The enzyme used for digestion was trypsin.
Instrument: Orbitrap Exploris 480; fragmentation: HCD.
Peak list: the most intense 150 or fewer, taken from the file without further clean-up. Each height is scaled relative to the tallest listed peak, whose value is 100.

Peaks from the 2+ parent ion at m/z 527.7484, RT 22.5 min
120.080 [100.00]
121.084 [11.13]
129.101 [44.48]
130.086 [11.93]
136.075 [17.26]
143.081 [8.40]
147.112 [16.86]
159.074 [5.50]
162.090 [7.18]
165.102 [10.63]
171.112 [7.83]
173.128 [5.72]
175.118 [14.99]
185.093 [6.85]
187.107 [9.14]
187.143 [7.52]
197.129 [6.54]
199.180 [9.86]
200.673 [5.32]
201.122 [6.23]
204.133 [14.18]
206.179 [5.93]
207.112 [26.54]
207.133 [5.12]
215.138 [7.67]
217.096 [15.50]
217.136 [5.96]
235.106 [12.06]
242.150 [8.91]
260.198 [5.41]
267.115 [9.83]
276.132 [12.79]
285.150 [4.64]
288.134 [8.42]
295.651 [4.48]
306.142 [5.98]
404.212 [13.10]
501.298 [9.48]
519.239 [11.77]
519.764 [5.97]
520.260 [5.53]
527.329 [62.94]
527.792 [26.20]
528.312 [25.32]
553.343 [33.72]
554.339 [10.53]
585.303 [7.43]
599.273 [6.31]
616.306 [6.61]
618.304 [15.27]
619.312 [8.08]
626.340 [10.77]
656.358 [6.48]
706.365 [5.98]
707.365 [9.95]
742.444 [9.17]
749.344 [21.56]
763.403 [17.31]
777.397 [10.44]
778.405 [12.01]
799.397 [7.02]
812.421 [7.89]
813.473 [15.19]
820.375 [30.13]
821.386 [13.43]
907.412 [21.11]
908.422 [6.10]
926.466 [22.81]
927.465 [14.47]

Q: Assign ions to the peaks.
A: 147.112 -> y1 +K, 404.212 -> y4 +AGE, 519.239 -> y5 +D, 618.304 -> y6 +V, 749.344 -> y7 +M, 820.375 -> y8 +A, 907.412 -> y9 +S, 235.106 -> b2 +FS, 306.142 -> b3 +A, 129.101 -> y1-H2O, 130.086 -> y1-NH3, 217.096 -> b2-H2O, 288.134 -> b3-H2O, 207.112 -> a2, 120.080 -> imm. F, 121.084 -> imm. F M+1, 619.312 -> y6 M+1, 821.386 -> y8 M+1, 908.422 -> y9 M+1

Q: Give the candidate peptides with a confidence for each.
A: FSAMVDAGEK (prob. 99%)

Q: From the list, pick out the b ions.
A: b2 and b3.

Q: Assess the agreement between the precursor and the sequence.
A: Calculated m/z 527.7473 implies an error of +2.0 ppm.

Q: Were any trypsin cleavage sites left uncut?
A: The peptide contains none.

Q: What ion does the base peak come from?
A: That peak, m/z 120.080, is imm. F: the immonium ion of phenylalanine.